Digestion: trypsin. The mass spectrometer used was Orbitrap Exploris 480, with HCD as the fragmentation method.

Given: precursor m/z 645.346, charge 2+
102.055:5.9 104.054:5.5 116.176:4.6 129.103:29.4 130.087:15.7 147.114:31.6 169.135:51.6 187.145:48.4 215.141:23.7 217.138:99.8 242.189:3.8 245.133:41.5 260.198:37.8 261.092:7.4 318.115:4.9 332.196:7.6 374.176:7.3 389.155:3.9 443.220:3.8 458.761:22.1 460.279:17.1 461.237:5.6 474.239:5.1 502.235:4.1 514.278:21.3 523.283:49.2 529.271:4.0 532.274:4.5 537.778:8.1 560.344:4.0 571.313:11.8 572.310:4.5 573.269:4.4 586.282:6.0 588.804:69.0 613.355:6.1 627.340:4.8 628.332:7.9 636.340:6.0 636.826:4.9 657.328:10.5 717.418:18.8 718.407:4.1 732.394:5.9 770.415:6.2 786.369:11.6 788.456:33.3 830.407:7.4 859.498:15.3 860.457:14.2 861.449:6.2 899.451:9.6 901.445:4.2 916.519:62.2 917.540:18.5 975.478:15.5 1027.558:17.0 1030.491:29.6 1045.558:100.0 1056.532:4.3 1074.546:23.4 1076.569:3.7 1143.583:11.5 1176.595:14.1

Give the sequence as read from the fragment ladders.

With m/z 645.346 and charge 2+, the precursor has a neutral mass of 1288.677 Da.

y ladder, read from the C-terminal end, beginning with water plus a proton (19.018):
y1 147.114: +128.096 = K
y2 260.198: +113.084 = L/I
y4 460.279: +200.081 = a gap that fits A + E, or C + P (order open)
y6 717.418: +257.139 = a gap that fits E + K, or R + T (order open)
y7 788.456: +71.038 = A
y8 859.498: +71.042 = A
y9 916.519: +57.021 = G
y10 1045.558: +129.039 = E
y11 1176.595: +131.037 = M
How far from the last y ion to MH+? 113.09 = L/I

b ladder, read from the N-terminal end, beginning with a proton (1.007):
b2 245.133: +244.126 = a gap that fits F + P, or L/I + M (order open)
b3 374.176: +129.043 = E
b 502.235: +128.059 = a gap that fits Q, or A + G (order open)
b 573.269: +71.034 = A
b 830.407: +257.138 = a gap that fits E + K, or R + T (order open)
b 901.445: +71.038 = A
b 1030.491: +129.046 = E
b 1143.583: +113.092 = L/I
From the end of the b ladder to the whole peptide (MH+, less water): 128.09 = K

That gives LMEGAA<gap 257.138>AELK; these steps do not settle the rest. L is written for L/I.

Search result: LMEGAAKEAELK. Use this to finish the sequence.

257.138 = KE (calculated 257.138)
Its calculated mass is 1288.670 Da, and the precursor gives 1288.677.

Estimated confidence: 99%
Identified fragments:
y10	1045.56
a2	217.14
y11++	588.80
y9	916.52
y10++	523.28
b2	245.13
y2	260.20
y7	788.46
y1	147.11
b10	1030.49
y1-H2O	129.10
y9++	458.76
y10-H2O++	514.28
y6	717.42
y4	460.28
y1-NH3	130.09
y8	859.50
y11	1176.60
y5-H2O	571.31
b11	1143.58
b8	830.41
ME internal	261.09
b3	374.18
p-H2O++	636.34
immonium E	102.06
immonium M	104.05
a5	474.24
MEG internal	318.12
p-NH3++	636.83
b6	573.27
b9	901.45
b5	502.24
y2-H2O	242.19